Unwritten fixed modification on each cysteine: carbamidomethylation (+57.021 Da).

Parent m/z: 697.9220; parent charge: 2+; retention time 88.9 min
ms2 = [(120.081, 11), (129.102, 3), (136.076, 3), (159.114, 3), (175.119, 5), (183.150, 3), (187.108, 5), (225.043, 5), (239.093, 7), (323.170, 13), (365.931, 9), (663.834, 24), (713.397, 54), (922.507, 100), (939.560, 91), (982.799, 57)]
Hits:
1. SVLGVLLGEPAALR (0.90)
Elemental formula: C63H111N17O18
Error: +0.1 ppm
Share of listed intensity explained: 40%
From protein: Nuclear pore complex protein Nup85 (CHLRE_08g383650v5, A0A2K3DI91)
Location: 333-346
Organism: Chlamydomonas reinhardtii
Neutral mass: 1393.829 Da
Order taken from the database: S1-V2, L3-V5, G8-L13
Peaks accounted for: 159.114 a2, 175.119 y1, 187.108 b2, 713.397 y7, 939.560 y9

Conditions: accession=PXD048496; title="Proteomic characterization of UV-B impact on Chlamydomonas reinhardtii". The biological source of the sample is Chlamydomonas reinhardtii. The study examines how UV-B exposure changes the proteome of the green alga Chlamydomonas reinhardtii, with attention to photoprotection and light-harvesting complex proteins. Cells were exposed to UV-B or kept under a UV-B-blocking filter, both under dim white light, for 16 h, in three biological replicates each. Recorded for this sample: material: cells, membrane-enriched pellet; treatment: UV-B; time: 16 h; medium: High Salt Medium. The digesting enzyme was trypsin. The instrument in this experiment was Q Exactive HF.